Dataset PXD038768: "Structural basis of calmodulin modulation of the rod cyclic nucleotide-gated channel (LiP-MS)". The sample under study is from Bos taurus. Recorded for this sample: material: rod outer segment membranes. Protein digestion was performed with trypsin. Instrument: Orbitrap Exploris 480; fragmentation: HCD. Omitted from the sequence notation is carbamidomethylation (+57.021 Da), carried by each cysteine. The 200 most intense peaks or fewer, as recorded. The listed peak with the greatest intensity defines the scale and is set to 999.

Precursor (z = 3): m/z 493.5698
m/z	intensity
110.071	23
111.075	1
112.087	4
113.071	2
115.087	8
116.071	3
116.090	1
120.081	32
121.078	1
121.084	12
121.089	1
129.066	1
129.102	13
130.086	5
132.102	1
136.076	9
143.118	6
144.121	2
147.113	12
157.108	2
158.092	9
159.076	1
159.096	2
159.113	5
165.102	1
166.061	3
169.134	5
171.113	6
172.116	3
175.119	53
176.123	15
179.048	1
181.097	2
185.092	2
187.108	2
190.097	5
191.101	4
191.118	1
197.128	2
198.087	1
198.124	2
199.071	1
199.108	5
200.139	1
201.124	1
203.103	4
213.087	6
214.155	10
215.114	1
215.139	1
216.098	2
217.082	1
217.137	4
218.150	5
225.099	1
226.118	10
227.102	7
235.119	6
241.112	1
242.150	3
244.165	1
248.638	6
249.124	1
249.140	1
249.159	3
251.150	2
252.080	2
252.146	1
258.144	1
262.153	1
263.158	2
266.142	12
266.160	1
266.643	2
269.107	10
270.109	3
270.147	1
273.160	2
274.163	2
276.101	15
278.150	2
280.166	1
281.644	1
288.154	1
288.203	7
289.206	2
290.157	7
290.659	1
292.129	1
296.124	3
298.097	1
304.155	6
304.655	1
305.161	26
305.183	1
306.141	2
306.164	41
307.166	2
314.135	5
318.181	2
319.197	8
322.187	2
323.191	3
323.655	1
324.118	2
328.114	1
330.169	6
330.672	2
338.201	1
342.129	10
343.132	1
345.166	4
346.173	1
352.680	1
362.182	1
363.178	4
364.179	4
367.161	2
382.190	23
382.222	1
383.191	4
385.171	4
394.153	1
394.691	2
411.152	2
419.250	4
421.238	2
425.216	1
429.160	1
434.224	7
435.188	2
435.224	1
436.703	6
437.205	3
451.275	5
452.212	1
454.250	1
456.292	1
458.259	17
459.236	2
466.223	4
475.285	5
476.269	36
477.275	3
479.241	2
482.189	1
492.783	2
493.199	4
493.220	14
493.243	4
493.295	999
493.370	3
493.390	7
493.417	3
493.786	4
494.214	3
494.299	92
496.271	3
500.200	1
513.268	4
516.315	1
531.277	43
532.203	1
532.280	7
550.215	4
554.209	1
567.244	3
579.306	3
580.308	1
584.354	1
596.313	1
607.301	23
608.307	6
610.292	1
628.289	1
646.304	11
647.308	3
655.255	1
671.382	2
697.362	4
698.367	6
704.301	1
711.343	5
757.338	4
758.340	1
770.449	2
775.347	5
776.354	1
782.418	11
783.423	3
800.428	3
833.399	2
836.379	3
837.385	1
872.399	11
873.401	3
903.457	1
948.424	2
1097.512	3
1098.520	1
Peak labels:
m/z 110.07: H immonium
m/z 111.08: H immonium M+1
m/z 129.10: y1-H2O
m/z 130.09: y1-NH3
m/z 147.11: y1
m/z 200.14: y2-H2O
m/z 201.12: y2-NH3
m/z 217.14: a2
m/z 218.15: y2
m/z 266.14: y5^2
m/z 266.64: y5^2 M+1
m/z 296.12: int. PDT-H2O
m/z 304.16: b5^2
m/z 304.66: b5^2 M+1
m/z 314.14: int. PDT
m/z 319.20: y3
m/z 323.66: y6^2
m/z 324.12: int. PED-H2O
m/z 328.11: int. DPD
m/z 342.13: int. PED
m/z 343.13: int. PED M+1
m/z 352.68: b6^2
m/z 363.18: int. HPQ
m/z 382.19: b3
m/z 383.19: b3 M+1
m/z 385.17: int. PDTA
m/z 429.16: int. DPDT
m/z 434.22: y4
m/z 435.22: y4 M+1
m/z 436.70: y8^2
m/z 437.21: y8^2 M+1
m/z 452.21: int. PQPE
m/z 479.24: b4
m/z 494.21: int. MHPQ
m/z 513.27: y5-H2O
m/z 531.28: y5
m/z 532.28: y5 M+1
m/z 554.21: int. PEDPD
m/z 567.24: int. PQPED
m/z 579.31: a5
m/z 580.31: a5 M+1
m/z 607.30: b5
m/z 608.31: b5 M+1
m/z 628.29: y6-H2O
m/z 646.30: y6
m/z 647.31: y6 M+1
m/z 655.26: int. PEDPDT
m/z 757.34: y7-H2O
m/z 758.34: y7-H2O M+1
m/z 775.35: y7
m/z 776.35: y7 M+1
m/z 833.40: b7
m/z 872.40: y8
m/z 873.40: y8 M+1
m/z 948.42: b8
m/z 1097.51: y10
m/z 1098.52: y10 M+1
Call: LMHPQPEDPDTAK, 99%
PTMs: none
Calculated mass: 1477.6871 Da
Precursor mass error: +0.3 ppm
Explained intensity: 15%
From protein: S-arrestin (SAG, P08168)
Taxon: Bos taurus
Neutral mass: 1477.688 Da